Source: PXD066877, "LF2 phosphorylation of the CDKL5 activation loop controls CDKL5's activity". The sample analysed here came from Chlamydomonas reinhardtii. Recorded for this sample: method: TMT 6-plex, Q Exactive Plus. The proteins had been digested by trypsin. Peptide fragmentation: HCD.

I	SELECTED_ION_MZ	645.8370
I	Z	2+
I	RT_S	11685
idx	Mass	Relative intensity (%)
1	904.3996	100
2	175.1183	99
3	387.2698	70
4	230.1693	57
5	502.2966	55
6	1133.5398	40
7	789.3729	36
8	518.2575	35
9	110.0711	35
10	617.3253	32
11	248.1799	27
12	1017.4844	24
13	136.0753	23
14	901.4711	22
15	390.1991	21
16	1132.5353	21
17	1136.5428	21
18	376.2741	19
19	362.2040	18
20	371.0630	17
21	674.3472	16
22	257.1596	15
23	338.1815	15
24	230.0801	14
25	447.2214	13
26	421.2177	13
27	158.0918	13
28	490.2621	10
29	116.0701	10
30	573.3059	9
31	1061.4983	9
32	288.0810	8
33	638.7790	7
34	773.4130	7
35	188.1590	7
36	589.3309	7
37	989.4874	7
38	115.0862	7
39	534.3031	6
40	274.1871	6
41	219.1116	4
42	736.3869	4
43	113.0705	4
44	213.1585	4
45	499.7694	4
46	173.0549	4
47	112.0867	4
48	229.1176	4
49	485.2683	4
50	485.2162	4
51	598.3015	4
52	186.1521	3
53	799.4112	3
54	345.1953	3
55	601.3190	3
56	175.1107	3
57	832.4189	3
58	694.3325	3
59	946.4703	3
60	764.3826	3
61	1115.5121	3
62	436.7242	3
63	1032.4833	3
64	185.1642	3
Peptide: [TMT6plex]-C[Carbamidomethyl]GAVGDDLVR
Conf.: 99%
Lower-ranked matches: none found
Monoisotopic mass: 1289.6601 Da; Mass error: -0.5 ppm; Intensity explained: 66%; Bond coverage: 9 of 9; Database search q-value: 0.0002; Protein match: Uncharacterized protein (CHLRE_04g215250v5, A0A2K3DTS5); Protein positions: 900-909
What each peak is: 112.09 (imm. R-NH3) | 158.09 (y1-NH3) | 173.05 (GD internal) | 175.12 (y1) | 185.16 (LV-CO internal) | 213.16 (LV internal) | 229.12 (DL internal) | 230.17 (cleaved tag) | 257.16 (y2-NH3) | 274.19 (y2) | 288.08 (GDD internal) | 362.20 (a1) | 387.27 (y3) | 390.20 (b1) | 447.22 (b2) | 485.27 (y4-NH3) | 490.26 (a3) | 502.30 (y4) | 518.26 (b3) | 589.33 (a4) | 617.33 (b4) | 674.35 (b5) | 773.41 (y7) | 789.37 (b6) | 901.47 (y9) | 904.40 (b7) | 989.49 (a8) | 1017.48 (b8)